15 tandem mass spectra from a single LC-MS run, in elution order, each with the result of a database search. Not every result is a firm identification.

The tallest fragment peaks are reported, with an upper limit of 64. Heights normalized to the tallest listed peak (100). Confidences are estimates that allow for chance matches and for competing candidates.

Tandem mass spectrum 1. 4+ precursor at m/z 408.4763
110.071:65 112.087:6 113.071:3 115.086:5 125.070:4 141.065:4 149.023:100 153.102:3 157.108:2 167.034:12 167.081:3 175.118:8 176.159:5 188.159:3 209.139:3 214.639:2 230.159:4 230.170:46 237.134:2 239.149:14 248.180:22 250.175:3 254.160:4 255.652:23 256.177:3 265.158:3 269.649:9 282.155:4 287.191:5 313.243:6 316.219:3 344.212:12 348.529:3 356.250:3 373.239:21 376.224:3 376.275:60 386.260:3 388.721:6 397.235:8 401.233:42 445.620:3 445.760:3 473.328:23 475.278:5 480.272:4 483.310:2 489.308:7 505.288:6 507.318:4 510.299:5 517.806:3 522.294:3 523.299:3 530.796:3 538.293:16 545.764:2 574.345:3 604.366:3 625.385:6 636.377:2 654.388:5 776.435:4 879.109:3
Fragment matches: 376.275 [y1 +K[+229.1629]] | 473.328 [y2 +P] | 287.191 [b1 +[+229.1629]-G] | 344.212 [b2 +G] | 401.233 [b3 +G] | 538.293 [b4 +H] | 269.649 [b4(2+)] | 397.235 [b6(2+) +VR] | 265.158 [b6(3+)] | 445.760 [b7(2+) +P] | 776.435 [b6-NH3] | 388.721 [b6-NH3(2+)] | 480.272 [b8-H3PO4(2+)] | 530.796 [b9-H3PO4(2+)] | 316.219 [a2] | 373.239 [a3] | 510.299 [a4] | 209.139 [int(HV-CO)] | 237.134 [int(HV)] | 254.160 [int(RP)] | 256.177 [int(VR)] | 110.071 [immonium H] | 112.087 [immonium R-NH3] | 230.170 [cleaved tag]
Proposed peptide: [+229.1629]-GGGHVRPS[+79.9663]TPK[+229.1629] (70%) / [+229.1629]-GGGHVRPST[+79.9663]PK[+229.1629] (25%)
Localization is not certain.
Taxon: Homo sapiens

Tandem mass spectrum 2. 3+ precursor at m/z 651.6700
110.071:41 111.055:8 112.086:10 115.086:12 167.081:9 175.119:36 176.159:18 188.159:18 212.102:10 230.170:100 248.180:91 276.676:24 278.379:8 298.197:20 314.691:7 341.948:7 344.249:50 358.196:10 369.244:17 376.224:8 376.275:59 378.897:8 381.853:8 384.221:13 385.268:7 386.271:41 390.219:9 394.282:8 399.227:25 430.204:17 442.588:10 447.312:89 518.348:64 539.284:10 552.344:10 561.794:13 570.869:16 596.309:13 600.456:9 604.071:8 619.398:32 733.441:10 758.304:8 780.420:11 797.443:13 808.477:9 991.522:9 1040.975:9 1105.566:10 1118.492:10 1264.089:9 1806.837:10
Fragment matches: 376.275 [y1 +K[+229.1629]] | 447.312 [y2 +A] | 518.348 [y3 +A] | 619.398 [y4 +T] | 733.441 [y5 +N] | 386.271 [b1 +[+229.1629]-R] | 552.344 [b3-H3PO4] | 276.676 [b3-H3PO4(2+)] | 797.443 [b6-H3PO4] | 399.227 [b6-H3PO4(2+)] | 561.794 [b9-H3PO4(2+)] | 112.086 [immonium R-NH3] | 230.170 [cleaved tag]
Proposed peptide: [+229.1629]-RPS[+79.9663]ASSPNNNTAAK[+229.1629] (60%) / [+229.1629]-RPSASS[+79.9663]PNNNTAAK[+229.1629] (30%) / [+229.1629]-RPSAS[+79.9663]SPNNNTAAK[+229.1629] (5%)
Localization is not certain.
Taxon: Homo sapiens

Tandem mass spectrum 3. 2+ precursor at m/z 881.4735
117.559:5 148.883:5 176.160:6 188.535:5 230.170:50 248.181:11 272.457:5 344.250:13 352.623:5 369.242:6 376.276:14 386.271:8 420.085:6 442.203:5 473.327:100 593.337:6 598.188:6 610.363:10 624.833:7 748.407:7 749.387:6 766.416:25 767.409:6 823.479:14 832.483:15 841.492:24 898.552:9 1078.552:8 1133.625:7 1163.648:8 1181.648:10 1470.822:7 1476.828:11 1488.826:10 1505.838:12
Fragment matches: 376.276 [y1 +K[+229.1629]] | 473.327 [y2 +P] | 898.552 [y6] | 386.271 [b1 +[+229.1629]-R] | 610.363 [b3 +SH] | 593.337 [b3-NH3] | 766.416 [b5-H3PO4] | 1078.552 [b8-H3PO4] | 832.483 [precursor-H3PO4(2+)] | 230.170 [cleaved tag]
Proposed peptide: [+229.1629]-RSHSS[+79.9663]PSQIPK[+229.1629] (85%) / [+229.1629]-RSHS[+79.9663]SPSQIPK[+229.1629] (10%)
Localization is not certain.
Formula: C67[13C]8H127N20[15N]2O24P
Share of listed intensity explained: 54%
Bond coverage: 5 of 10
Taxon: Homo sapiens
Order not fixed by the main ion series: S2-H3, S4-S5, P6-I9

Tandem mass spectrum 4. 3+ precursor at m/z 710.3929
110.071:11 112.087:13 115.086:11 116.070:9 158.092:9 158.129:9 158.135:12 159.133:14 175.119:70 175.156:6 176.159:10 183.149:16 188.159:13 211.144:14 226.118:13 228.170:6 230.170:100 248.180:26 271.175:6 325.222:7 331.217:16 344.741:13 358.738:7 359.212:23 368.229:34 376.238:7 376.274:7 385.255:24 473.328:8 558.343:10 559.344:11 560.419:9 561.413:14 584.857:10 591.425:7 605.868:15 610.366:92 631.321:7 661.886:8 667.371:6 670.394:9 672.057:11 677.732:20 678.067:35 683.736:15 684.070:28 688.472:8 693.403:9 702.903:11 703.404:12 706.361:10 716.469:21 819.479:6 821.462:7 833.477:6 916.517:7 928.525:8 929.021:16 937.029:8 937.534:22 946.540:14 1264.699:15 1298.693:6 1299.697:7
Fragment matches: 175.119 [y1 +R] | 385.255 [y3 +PL] | 610.366 [y5 +PQ] | 359.212 [b1 +[+229.1629]-E] | 716.469 [b2 +K[+229.1629]] | 358.738 [b2(2+)] | 605.868 [b7(2+)] | 158.092 [y1-NH3] | 271.175 [y2-NH3] | 368.229 [y3-NH3] | 693.403 [y6-H3PO4] | 821.462 [y7-H3PO4] | 331.217 [a1] | 688.472 [a2] | 677.732 [precursor-H3PO4(3+)] | 112.087 [immonium R-NH3] | 230.170 [cleaved tag] | 678.067 [precursor-H3PO4(3+) iso1]
Proposed peptide: [+229.1629]-EK[+229.1629]PPSGRQT[+79.9663]PQPLR (99%)
Formula: C84[13C]8H156N25[15N]2O28P
Share of listed intensity explained: 50%
Bond coverage: 6 of 13
Taxon: Homo sapiens
Order not fixed by the main ion series: P3-R7, Q8-T9, P10-Q11, P12-L13

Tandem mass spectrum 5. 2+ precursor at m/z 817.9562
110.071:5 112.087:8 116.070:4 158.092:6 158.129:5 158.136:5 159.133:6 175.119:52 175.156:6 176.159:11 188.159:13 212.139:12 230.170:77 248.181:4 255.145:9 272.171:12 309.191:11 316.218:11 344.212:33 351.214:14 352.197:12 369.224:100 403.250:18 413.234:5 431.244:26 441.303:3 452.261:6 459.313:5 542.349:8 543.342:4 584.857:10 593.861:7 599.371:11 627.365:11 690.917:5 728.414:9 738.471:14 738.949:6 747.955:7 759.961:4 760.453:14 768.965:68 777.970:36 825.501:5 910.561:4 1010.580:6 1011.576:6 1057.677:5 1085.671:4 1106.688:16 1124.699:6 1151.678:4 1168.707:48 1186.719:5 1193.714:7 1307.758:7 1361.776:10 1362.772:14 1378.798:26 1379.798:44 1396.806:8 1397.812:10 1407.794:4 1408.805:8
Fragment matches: 175.119 [y1 +R] | 272.171 [y2 +P] | 369.224 [y3 +P] | 344.212 [b1 +[+229.1629]-N] | 431.244 [b2 +S] | 627.365 [b4 +PV] | 728.414 [b5 +T] | 1085.671 [b6 +K[+229.1629]] | 543.342 [b6(2+)] | 158.092 [y1-NH3] | 255.145 [y2-NH3] | 351.214 [y3-H2O] | 352.197 [y3-NH3] | 452.261 [y4-H3PO4] | 910.561 [y6-H3PO4] | 1106.688 [y8-H3PO4] | 1193.714 [y9-H3PO4] | 413.234 [b2-H2O] | 1168.707 [b7-H3PO4] | 584.857 [b7-H3PO4(2+)] | 316.218 [a1] | 403.250 [a2] | 599.371 [a4] | 1057.677 [a6] | 768.965 [precursor-H3PO4(2+)] | 441.303 [int(TK[+229.1629]-H2O)] | 459.313 [int(TK[+229.1629])] | 112.087 [immonium R-NH3] | 230.170 [cleaved tag]
Proposed peptide: [+229.1629]-NSPVTK[+229.1629]T[+79.9663]PPR (99%)
Formula: C63[13C]8H122N17[15N]2O22P
Share of listed intensity explained: 63%
Bond coverage: 8 of 9
Taxon: Homo sapiens
Order not fixed by the main ion series: P3-V4

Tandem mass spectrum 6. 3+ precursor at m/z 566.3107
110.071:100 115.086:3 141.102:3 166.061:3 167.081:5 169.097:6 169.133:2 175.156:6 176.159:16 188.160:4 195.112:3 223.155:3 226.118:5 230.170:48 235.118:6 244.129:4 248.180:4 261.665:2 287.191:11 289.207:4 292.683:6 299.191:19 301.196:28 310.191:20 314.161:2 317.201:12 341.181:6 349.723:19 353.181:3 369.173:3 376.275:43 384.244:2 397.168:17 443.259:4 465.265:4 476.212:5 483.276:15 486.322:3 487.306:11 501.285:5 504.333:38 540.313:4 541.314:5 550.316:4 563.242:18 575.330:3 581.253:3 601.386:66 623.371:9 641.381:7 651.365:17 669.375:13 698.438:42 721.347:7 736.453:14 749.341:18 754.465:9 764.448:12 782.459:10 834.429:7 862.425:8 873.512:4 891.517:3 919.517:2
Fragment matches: 376.275 [y1 +K[+229.1629]] | 504.333 [y2 +Q] | 601.386 [y3 +P] | 301.196 [y3(2+)] | 698.438 [y4 +P] | 349.723 [y4(2+)] | 397.168 [b1 +[+229.1629]-S[+79.9663]] | 581.253 [b3 +PS] | 749.341 [b5 +PA] | 862.425 [b6 +L] | 486.322 [y2-H2O] | 487.306 [y2-NH3] | 292.683 [y3-NH3(2+)] | 476.212 [b2-H2O] | 483.276 [b3-H3PO4] | 563.242 [b3-H2O] | 651.365 [b5-H3PO4] | 764.448 [b6-H3PO4] | 369.173 [a1] | 721.347 [a5] | 834.429 [a6] | 141.102 [int(PA-CO)] | 169.097 [int(PA)] | 195.112 [int(PP)] | 226.118 [int(PQ)] | 235.118 [int(HP)] | 353.181 [int(PSPA)] | 110.071 [immonium H] | 230.170 [cleaved tag]
Proposed peptide: [+229.1629]-S[+79.9663]PSPALHPPQK[+229.1629] (95%)
Formula: C68[13C]8H124N17[15N]2O22P
Share of listed intensity explained: 71%
Bond coverage: 8 of 10
Taxon: Homo sapiens
Order not fixed by the main ion series: P2-S3, P4-A5

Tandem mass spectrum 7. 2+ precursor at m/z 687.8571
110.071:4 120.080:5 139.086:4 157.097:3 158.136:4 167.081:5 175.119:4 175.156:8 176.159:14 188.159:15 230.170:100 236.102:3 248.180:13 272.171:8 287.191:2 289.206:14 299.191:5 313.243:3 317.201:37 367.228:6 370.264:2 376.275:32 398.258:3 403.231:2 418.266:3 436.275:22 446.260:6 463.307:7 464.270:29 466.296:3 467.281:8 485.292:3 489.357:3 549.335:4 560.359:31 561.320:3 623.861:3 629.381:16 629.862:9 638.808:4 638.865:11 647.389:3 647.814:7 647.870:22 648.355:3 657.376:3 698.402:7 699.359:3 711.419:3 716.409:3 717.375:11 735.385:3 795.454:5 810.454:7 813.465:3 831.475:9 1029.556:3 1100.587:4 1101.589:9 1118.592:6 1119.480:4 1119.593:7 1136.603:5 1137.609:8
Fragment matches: 376.275 [y1 +K[+229.1629]] | 463.307 [y2 +S] | 560.359 [y3 +P] | 317.201 [b1 +[+229.1629]-S] | 464.270 [b2 +F] | 561.320 [b3 +P] | 648.355 [b4 +S] | 629.381 [y4-H3PO4] | 716.409 [y5-H3PO4] | 813.465 [y6-H3PO4] | 446.260 [b2-H2O] | 717.375 [b5-H3PO4] | 289.206 [a1] | 436.275 [a2] | 638.865 [precursor-H3PO4(2+)] | 120.080 [immonium F] | 230.170 [cleaved tag]
Proposed peptide: [+229.1629]-SFPSS[+79.9663]PSK[+229.1629] (95%)
Formula: C53[13C]8H98N11[15N]2O20P
Share of listed intensity explained: 56%
Bond coverage: 7 of 7
Taxon: Homo sapiens
Order not fixed by the main ion series: none

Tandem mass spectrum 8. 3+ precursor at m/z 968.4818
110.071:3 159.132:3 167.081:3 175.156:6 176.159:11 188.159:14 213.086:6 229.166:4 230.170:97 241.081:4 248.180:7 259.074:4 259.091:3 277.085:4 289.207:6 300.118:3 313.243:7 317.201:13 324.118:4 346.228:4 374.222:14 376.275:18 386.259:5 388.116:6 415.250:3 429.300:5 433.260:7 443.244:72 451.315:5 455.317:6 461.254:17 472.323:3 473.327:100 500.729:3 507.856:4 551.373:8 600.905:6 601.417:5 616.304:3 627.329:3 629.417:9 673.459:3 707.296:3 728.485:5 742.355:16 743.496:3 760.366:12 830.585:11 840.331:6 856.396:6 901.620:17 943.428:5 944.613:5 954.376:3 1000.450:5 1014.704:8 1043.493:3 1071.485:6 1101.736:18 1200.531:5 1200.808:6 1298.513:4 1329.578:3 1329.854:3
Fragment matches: 376.275 [y1 +K[+229.1629]] | 473.327 [y2 +P] | 830.585 [y3 +K[+229.1629]] | 901.620 [y4 +A] | 451.315 [y4(2+)] | 1014.704 [y5 +L] | 507.856 [y5(2+)] | 1101.736 [y6 +S] | 551.373 [y6(2+)] | 1200.808 [y7 +V] | 600.905 [y7(2+)] | 1329.854 [y8 +E] | 317.201 [b1 +[+229.1629]-S] | 374.222 [b2 +G] | 840.331 [b6] | 954.376 [b7 +N] | 1298.513 [b11] | 455.317 [y2-H2O] | 443.244 [b3-H3PO4] | 627.329 [b5-H3PO4] | 707.296 [b5-H2O] | 742.355 [b6-H3PO4] | 856.396 [b7-H3PO4] | 943.428 [b8-H3PO4] | 1000.450 [b9-H3PO4] | 1071.485 [b10-H3PO4] | 1200.531 [b11-H3PO4] | 1329.578 [b12-H3PO4] | 289.207 [a1] | 346.228 [a2] | 241.081 [int(EE-H2O)] | 259.074 [int(EM[+15.9949]-H2O)] | 259.091 [int(EE)] | 277.085 [int(EM[+15.9949])] | 300.118 [int(PSD)] | 429.300 [int(AK[+229.1629])] | 629.417 [int(SLAK[+229.1629])] | 230.170 [cleaved tag]
Proposed peptide: [+229.1629]-SGS[+79.9663]PSDNSGAEEM[+15.9949]EVSLAK[+229.1629]PK[+229.1629] (50%) / [+229.1629]-SGSPS[+79.9663]DNSGAEEM[+15.9949]EVSLAK[+229.1629]PK[+229.1629] (50%)
Localization is not certain.
Taxon: Homo sapiens

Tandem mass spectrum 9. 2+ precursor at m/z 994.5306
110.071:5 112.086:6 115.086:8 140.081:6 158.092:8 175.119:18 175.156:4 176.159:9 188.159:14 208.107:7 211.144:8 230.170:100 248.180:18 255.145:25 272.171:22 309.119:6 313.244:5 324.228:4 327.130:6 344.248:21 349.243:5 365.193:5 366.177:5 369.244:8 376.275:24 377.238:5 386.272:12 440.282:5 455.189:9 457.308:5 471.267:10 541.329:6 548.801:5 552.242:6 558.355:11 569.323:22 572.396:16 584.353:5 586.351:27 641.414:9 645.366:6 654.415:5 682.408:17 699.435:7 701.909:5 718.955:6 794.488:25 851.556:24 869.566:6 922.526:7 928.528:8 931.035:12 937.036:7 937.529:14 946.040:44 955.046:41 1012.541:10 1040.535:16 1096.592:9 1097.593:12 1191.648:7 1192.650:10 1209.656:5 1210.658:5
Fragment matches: 175.119 [y1 +R] | 272.171 [y2 +P] | 471.267 [y4 +AQ] | 584.353 [y5 +L] | 794.488 [y7 +PL] | 386.272 [b1 +[+229.1629]-R] | 457.308 [b2 +A] | 586.351 [b3 +E] | 699.435 [b4 +L] | 158.092 [y1-NH3] | 255.145 [y2-NH3] | 1191.648 [y12-H3PO4] | 440.282 [b2-NH3] | 569.323 [b3-NH3] | 682.408 [b4-NH3] | 922.526 [b7-H2O] | 1096.592 [b9-H3PO4] | 548.801 [b9-H3PO4(2+)] | 558.355 [a3] | 324.228 [int(PLL)] | 112.086 [immonium R-NH3] | 230.170 [cleaved tag] | 1097.593 [b9-H3PO4 iso1]
Proposed peptide: [+229.1629]-RAELPGSSS[+79.9663]PLLAQPR (75%) / [+229.1629]-RAELPGS[+79.9663]SSPLLAQPR (15%) / [+229.1629]-RAELPGSS[+79.9663]SPLLAQPR (5%)
Localization is not certain.
Taxon: Homo sapiens

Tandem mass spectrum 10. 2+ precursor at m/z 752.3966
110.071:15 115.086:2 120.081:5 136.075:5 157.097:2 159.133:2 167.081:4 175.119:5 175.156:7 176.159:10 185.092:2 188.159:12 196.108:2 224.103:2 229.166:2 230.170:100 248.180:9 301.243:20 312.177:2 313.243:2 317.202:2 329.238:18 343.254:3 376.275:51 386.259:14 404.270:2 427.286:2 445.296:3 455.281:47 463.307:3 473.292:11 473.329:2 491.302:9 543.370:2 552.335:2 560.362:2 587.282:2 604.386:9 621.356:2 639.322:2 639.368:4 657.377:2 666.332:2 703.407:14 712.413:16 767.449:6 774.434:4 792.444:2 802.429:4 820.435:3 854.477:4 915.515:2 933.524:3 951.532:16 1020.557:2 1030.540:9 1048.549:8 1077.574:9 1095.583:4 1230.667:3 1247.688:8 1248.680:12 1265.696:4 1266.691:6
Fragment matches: 376.275 [y1 +K[+229.1629]] | 491.302 [y2 +D] | 604.386 [y3 +L] | 767.449 [y4 +Y] | 854.477 [y5 +S] | 951.532 [y6 +P] | 329.238 [b1 +[+229.1629]-V] | 386.259 [b2 +G] | 473.292 [y2-H2O] | 933.524 [y6-H2O] | 1020.557 [y7-H3PO4] | 1077.574 [y8-H3PO4] | 455.281 [b3-H3PO4] | 552.335 [b4-H3PO4] | 639.368 [b5-H3PO4] | 802.429 [b6-H3PO4] | 915.515 [b7-H3PO4] | 1030.540 [b8-H3PO4] | 301.243 [a1] | 703.407 [precursor-H3PO4(2+)] | 157.097 [int(PS-CO)] | 167.081 [int(PS-H2O)] | 185.092 [int(PS)] | 136.075 [immonium Y] | 230.170 [cleaved tag]
Proposed peptide: [+229.1629]-VGS[+79.9663]PSYLDK[+229.1629] (99%)
Formula: C59[13C]8H109N12[15N]2O22P
Share of listed intensity explained: 67%
Bond coverage: 8 of 8
Taxon: Homo sapiens
Order not fixed by the main ion series: none

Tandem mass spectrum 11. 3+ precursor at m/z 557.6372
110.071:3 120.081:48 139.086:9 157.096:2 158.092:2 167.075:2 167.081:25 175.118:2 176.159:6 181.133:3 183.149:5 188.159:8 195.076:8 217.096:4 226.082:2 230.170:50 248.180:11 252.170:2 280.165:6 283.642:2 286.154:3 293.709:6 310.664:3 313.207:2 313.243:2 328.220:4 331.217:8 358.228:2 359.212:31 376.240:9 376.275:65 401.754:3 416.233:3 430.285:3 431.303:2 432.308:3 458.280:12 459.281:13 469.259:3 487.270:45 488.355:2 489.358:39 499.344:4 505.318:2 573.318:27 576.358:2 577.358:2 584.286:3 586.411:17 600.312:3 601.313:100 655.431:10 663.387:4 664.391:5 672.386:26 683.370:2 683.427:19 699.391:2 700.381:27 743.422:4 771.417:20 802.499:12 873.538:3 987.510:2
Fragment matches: 376.275 [y1 +K[+229.1629]] | 489.358 [y2 +L] | 586.411 [y3 +P] | 293.709 [y3(2+)] | 359.212 [b1 +[+229.1629]-E] | 487.270 [b2 +Q] | 601.313 [b3 +N] | 700.381 [b4 +V] | 771.417 [b5 +A] | 655.431 [y4-H3PO4] | 328.220 [y4-H3PO4(2+)] | 802.499 [y5-H3PO4] | 401.754 [y5-H3PO4(2+)] | 873.538 [y6-H3PO4] | 469.259 [b2-H2O] | 584.286 [b3-NH3] | 987.510 [b7-H3PO4] | 331.217 [a1] | 573.318 [a3] | 672.386 [a4] | 743.422 [a5] | 120.081 [immonium F] | 230.170 [cleaved tag]
Proposed peptide: [+229.1629]-EQNVAFS[+79.9663]PLK[+229.1629] (99%)
Formula: C67[13C]8H122N15[15N]2O23P
Share of listed intensity explained: 73%
Bond coverage: 8 of 9
Taxon: Homo sapiens
Order not fixed by the main ion series: F6-S7

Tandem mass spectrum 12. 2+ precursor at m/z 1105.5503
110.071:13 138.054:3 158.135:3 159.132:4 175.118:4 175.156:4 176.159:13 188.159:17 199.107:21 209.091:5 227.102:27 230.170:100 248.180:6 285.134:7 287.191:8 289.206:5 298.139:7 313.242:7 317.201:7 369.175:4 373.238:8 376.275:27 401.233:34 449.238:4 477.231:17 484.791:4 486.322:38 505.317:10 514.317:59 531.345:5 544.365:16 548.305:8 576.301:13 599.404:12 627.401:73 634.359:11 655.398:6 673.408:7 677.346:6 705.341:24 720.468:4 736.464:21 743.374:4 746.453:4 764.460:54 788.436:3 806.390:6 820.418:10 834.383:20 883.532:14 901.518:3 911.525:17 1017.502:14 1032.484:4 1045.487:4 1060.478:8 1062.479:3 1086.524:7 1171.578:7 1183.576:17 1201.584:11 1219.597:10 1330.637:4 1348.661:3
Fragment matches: 376.275 [y1 +K[+229.1629]] | 505.317 [y2 +E] | 634.359 [y3 +E] | 820.418 [y5 +GE] | 287.191 [b1 +[+229.1629]-G] | 401.233 [b2 +N] | 514.317 [b3 +L] | 627.401 [b4 +L] | 764.460 [b5 +H] | 911.525 [b6 +F] | 548.305 [b8(2+) +PS] | 1017.502 [y7-H3PO4] | 1201.584 [y9-H3PO4] | 1348.661 [y10-H3PO4] | 746.453 [b5-H2O] | 373.238 [a2] | 486.322 [a3] | 599.404 [a4] | 736.464 [a5] | 883.532 [a6] | 285.134 [int(HF)] | 110.071 [immonium H] | 230.170 [cleaved tag]
Proposed peptide: [+229.1629]-GNLLHFPSS[+79.9663]QGEEEK[+229.1629] (85%) / [+229.1629]-GNLLHFPS[+79.9663]SQGEEEK[+229.1629] (15%)
Localization is not certain.
Formula: C88[13C]8H151N22[15N]2O33P
Share of listed intensity explained: 62%
Bond coverage: 11 of 14
Taxon: Homo sapiens
Order not fixed by the main ion series: P7-S8, S9-Q10, G11-E12

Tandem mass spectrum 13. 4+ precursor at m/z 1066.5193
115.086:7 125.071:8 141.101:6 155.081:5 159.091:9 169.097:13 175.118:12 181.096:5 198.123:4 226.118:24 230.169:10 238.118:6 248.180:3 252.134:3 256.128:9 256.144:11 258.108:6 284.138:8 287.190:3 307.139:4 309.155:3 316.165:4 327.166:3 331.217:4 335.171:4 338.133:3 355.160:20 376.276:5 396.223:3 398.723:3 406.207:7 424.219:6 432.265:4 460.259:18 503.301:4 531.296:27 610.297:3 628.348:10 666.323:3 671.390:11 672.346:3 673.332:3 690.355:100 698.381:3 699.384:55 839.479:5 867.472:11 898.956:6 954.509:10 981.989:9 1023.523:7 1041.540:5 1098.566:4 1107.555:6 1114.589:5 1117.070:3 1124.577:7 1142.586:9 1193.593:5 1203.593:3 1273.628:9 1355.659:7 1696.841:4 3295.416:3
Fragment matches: 175.118 [y1 +R] | 690.355 [y6] | 1355.659 [y12] | 898.956 [y16(2+)] | 331.217 [b1 +[+229.1629]-T] | 460.259 [b2 +E] | 531.296 [b3 +A] | 628.348 [b4 +P] | 699.384 [b5 +A] | 867.472 [b7 +PA] | 954.509 [b8 +S] | 1041.540 [b9 +S] | 1142.586 [b10 +T] | 672.346 [y6-H2O] | 673.332 [y6-NH3] | 981.989 [y18-H3PO4(2+)] | 1193.593 [y23-H3PO4(2+)] | 1023.523 [b9-H2O] | 1124.577 [b10-H2O] | 432.265 [a2] | 503.301 [a3] | 671.390 [a5] | 839.479 [a7] | 1114.589 [a10] | 141.101 [int(AP-CO)] | 155.081 [int(PG)] | 169.097 [int(AP)] | 198.123 [int(PQ-CO)] | 226.118 [int(PQ)] | 238.118 [int(PAS-H2O)] | 252.134 [int(PGP)] | 256.128 [int(PAS)] | 256.144 [int(PW-CO)] | 258.108 [int(QE)] | 284.138 [int(PW)] | 309.155 [int(TPQ-H2O)] | 316.165 [int(PAF)] | 327.166 [int(TPQ)] | 355.160 [int(PQE)] | 424.219 [int(PAPAS)] | 666.323 [int(PPWAVD)] | 159.091 [immonium W] | 230.169 [cleaved tag]
Proposed peptide: [+229.1629]-TEAPAPASSTPQEPWPGPTAPS[+79.9663]PTSRPPWAVDPAFAER (85%)
Formula: C186[13C]4H282N48[15N]O61P
Share of listed intensity explained: 84%
Bond coverage: 13 of 37
Taxon: Homo sapiens
Order not fixed by the main ion series: P6-A7, P11-S22, P23-R26, P27-D32, P33-E37

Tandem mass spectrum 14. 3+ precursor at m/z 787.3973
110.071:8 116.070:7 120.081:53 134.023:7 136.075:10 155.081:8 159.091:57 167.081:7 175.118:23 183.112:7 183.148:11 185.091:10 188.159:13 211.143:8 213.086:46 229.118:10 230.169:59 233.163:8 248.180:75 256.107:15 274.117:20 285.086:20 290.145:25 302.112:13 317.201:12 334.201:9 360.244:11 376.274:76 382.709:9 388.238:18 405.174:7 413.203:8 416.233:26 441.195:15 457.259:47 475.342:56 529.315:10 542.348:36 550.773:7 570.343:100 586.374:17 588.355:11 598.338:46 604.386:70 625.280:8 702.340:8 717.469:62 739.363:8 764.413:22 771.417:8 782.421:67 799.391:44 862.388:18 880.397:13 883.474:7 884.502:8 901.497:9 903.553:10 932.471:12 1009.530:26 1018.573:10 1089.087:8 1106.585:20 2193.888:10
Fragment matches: 175.118 [y1 +R] | 290.145 [y2 +D] | 405.174 [y3 +D] | 702.340 [y6 +PSI] | 799.391 [y7 +P] | 1009.530 [y9 +PL] | 1106.585 [y10 +P] | 416.233 [b2 +[+229.1629]-GE] | 529.315 [b3 +L] | 880.397 [b6 +S[+79.9663]PS] | 598.338 [b4-H3PO4] | 782.421 [b6-H3PO4] | 862.388 [b6-H2O] | 388.238 [a2] | 413.203 [int(PSID)] | 625.280 [int(PPSIDD)] | 120.081 [immonium F] | 230.169 [cleaved tag]
Proposed peptide: [+229.1629]-GELS[+79.9663]PSFLNPPLPPSIDDR (99%)
Formula: C100[13C]4H164N24[15N]O35P
Share of listed intensity explained: 32%
Bond coverage: 10 of 18
Taxon: Homo sapiens
Order not fixed by the main ion series: G1-E2, S4-S6, F7-N9, P11-L12, P14-I16

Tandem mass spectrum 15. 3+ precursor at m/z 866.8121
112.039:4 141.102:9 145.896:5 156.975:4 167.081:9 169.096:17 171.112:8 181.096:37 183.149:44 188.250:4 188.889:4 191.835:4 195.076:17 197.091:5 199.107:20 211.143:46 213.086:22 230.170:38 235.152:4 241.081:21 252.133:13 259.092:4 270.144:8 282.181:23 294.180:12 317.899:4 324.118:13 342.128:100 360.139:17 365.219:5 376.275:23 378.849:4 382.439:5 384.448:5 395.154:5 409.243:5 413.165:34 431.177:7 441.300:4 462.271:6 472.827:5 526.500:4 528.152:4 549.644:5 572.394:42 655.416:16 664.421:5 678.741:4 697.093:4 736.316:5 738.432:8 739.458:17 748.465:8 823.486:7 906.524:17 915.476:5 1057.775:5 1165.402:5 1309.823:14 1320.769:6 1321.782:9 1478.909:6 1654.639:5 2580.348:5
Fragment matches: 376.275 [y1 +K[+229.1629]] | 572.394 [y3 +PV] | 259.092 [b2 +[+42.0106]-SE] | 360.139 [b3 +T] | 431.177 [b4 +A] | 1309.823 [y8-H3PO4] | 655.416 [y8-H3PO4(2+)] | 739.458 [y10-H3PO4(2+)] | 241.081 [b2-H2O] | 342.128 [b3-H2O] | 413.165 [b4-H2O] | 252.133 [int(TAP-H2O)] | 270.144 [int(TAP)] | 282.181 [int(APL)] | 409.243 [int(PTIP)] | 823.486 [int(PAPAEK[+229.1629])] | 230.170 [cleaved tag]
Proposed peptide: [+42.0106]-SETAPLAPTIPAPAEK[+229.1629]T[+79.9663]PVK[+229.1629] (90%)
Formula: C109[13C]8H195N24[15N]2O37P
Share of listed intensity explained: 47%
Bond coverage: 5 of 19
Taxon: Homo sapiens
Order not fixed by the main ion series: S1-E2, P5-T17, P18-V19

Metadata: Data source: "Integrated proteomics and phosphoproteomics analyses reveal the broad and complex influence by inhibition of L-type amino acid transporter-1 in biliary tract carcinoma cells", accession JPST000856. Material from Homo sapiens was analysed. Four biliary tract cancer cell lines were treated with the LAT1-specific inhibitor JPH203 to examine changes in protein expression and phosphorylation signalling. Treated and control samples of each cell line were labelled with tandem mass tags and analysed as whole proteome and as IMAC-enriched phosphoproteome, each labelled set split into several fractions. Conditions of this sample: strain: KKU-100; material: biliary tract cancer cells; extract: IMAC phosphopeptide enrichment. Proteins were proteolysed with trypsin. Acquired on Q Exactive.